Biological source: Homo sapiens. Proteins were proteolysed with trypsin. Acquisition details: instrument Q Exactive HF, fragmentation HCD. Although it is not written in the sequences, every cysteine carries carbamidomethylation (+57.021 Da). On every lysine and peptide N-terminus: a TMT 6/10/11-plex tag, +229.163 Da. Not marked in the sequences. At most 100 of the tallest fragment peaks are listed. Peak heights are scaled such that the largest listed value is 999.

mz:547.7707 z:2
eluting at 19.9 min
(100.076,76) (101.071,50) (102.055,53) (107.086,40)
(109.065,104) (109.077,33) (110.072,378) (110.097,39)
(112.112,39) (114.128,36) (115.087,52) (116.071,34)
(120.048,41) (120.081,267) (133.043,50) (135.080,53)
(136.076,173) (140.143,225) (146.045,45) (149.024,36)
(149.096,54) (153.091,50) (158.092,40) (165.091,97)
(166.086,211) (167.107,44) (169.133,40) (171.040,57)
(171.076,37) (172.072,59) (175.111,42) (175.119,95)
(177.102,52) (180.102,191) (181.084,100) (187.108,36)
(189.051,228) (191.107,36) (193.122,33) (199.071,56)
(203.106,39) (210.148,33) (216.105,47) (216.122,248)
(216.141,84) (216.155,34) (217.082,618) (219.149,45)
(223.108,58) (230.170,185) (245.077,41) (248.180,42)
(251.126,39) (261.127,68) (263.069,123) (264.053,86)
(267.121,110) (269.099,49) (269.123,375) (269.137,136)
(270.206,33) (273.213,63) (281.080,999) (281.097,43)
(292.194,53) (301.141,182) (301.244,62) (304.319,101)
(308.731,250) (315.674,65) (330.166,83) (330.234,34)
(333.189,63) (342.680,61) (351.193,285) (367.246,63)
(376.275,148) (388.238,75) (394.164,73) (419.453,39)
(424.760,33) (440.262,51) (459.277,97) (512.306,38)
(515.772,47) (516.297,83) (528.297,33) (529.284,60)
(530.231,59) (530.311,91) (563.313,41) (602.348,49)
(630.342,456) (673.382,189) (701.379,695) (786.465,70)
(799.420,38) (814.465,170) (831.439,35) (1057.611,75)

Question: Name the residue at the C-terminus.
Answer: Aspartate (D)

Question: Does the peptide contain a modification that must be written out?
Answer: Yes, namely oxidation on M8.

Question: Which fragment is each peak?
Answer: 281.080 = y2; 394.164 = y3; 388.238 = b2; 459.277 = b3; 516.297 = b4; 630.342 = b5; 701.379 = b6; 814.465 = b7; 217.082 = y2-CH4SO; 263.069 = y2-H2O; 330.166 = y3-CH4SO; 602.348 = a5; 673.382 = a6; 786.465 = a7; 515.772 = parent-CH4SO^2; 230.170 = whole tag

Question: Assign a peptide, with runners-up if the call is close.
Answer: GTAGNALM[+15.9949]D - 0.99

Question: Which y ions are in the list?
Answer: y2 and y3.

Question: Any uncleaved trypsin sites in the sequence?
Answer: No missed cleavages.

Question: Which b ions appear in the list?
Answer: b2, b3, b4, b5, b6 and b7.

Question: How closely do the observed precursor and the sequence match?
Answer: The m/z should be 547.7711 in theory, so the error is -0.7 ppm.